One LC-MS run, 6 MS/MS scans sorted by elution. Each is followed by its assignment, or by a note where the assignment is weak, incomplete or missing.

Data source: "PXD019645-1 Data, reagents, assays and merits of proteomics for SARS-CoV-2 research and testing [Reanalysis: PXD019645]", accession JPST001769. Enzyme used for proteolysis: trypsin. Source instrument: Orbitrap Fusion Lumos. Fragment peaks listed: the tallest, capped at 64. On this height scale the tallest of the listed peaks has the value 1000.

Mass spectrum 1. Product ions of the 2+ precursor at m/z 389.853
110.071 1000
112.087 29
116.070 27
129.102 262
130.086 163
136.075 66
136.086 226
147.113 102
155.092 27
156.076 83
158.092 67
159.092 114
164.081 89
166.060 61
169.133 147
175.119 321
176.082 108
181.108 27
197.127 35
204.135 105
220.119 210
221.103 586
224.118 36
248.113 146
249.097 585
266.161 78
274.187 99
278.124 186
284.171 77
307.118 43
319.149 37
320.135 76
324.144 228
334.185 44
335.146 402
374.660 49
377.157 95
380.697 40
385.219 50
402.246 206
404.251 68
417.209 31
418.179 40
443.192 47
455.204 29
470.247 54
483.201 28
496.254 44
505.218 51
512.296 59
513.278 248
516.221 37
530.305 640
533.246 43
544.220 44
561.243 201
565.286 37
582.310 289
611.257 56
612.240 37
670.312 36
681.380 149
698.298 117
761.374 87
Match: unidentified
Observed mass: 777.691 Da

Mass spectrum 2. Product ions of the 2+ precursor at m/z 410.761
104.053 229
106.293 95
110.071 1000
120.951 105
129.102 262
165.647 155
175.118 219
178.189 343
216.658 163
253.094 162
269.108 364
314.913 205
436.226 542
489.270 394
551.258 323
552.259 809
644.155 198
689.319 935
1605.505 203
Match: none found
Observed mass: 819.507 Da

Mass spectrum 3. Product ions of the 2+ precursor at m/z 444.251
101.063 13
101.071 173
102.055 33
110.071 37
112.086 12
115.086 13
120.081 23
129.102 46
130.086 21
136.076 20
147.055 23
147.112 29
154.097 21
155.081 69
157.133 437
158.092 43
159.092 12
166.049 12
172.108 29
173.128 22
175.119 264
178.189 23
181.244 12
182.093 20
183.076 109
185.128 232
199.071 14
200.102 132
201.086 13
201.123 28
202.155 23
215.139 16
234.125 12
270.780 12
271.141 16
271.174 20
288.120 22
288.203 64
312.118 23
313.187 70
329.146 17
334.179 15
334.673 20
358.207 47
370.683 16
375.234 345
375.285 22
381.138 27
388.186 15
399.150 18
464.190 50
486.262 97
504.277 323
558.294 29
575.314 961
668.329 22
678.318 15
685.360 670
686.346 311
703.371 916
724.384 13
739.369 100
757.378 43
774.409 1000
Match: LAQALSER [90%]
PTMs: none | Intensity explained: 80% | Observed mass: 886.487 Da
Ion assignments: 101.071 = immonium Q; 102.055 = immonium E; 112.086 = immonium R-NH3; 157.133 = a2; 158.092 = y1-NH3; 172.108 = int(AQ-CO); 173.128 = int(LS-CO); 175.119 = y1; 185.128 = b2; 200.102 = int(AQ); 201.123 = int(LS); 271.141 = int(AQA); 313.187 = b3; 486.262 = y4-H2O; 504.277 = y4; 575.314 = y5; 685.360 = y6-H2O; 686.346 = y6-NH3; 703.371 = y6; 757.378 = y7-NH3; 774.409 = y7

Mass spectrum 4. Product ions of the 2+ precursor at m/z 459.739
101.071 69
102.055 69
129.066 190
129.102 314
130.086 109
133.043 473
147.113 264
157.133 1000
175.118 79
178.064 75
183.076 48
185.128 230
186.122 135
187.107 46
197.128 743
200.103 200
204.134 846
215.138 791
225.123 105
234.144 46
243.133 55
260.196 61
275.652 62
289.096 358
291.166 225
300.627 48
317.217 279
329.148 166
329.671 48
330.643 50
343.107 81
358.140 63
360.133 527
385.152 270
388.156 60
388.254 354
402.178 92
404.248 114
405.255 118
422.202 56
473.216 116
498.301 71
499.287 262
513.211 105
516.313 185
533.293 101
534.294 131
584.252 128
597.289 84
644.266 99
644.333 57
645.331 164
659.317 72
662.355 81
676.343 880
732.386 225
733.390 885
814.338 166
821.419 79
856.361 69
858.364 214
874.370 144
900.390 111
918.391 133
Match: EIC[+57.0215]QAIGK [98%]
PTMs: carbamidomethylation on C3 | Intensity explained: 49% | Observed mass: 917.463 Da
Ion assignments: 101.071 = immonium Q; 102.055 = a1; 129.102 = y1-H2O; 130.086 = y1-NH3; 133.043 = immonium C(cam); 147.113 = y1; 186.122 = y2-H2O; 187.107 = y2-NH3; 204.134 = y2; 215.138 = a2; 225.123 = b2-H2O; 243.133 = b2; 317.217 = y3; 360.133 = int(C[+57.0215]QA); 385.152 = b3-H2O; 388.254 = y4; 402.178 = int(IC[+57.0215]Q); 473.216 = int(IC[+57.0215]QA); 499.287 = y5-NH3; 513.211 = b4-H2O; 516.313 = y5; 584.252 = b5-H2O; 659.317 = y6-NH3; 676.343 = y6

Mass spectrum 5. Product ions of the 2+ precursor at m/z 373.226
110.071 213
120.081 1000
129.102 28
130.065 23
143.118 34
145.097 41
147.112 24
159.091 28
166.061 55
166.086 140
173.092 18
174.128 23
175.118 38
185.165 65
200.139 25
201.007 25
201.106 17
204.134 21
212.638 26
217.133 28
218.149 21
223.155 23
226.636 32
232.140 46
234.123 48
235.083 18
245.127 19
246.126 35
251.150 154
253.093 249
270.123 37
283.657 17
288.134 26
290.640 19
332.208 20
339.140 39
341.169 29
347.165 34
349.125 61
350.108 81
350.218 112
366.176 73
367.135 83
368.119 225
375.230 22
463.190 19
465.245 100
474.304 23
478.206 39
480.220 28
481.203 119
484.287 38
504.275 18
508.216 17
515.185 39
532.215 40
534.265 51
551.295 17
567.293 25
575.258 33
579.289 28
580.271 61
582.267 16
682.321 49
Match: not identified
Observed mass: 744.437 Da

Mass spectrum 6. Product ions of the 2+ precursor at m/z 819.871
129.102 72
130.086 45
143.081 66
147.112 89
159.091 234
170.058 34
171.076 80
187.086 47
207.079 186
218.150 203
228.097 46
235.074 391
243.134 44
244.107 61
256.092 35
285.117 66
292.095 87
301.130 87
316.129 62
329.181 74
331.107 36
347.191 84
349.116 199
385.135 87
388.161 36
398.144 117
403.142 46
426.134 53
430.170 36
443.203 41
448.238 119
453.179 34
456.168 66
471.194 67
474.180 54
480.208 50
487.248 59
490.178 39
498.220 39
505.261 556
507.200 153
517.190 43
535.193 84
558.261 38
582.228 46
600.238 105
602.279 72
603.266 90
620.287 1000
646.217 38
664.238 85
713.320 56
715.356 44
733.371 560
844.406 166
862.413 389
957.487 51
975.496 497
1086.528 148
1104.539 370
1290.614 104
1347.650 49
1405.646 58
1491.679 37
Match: no peptide assigned
Observed mass: 1637.727 Da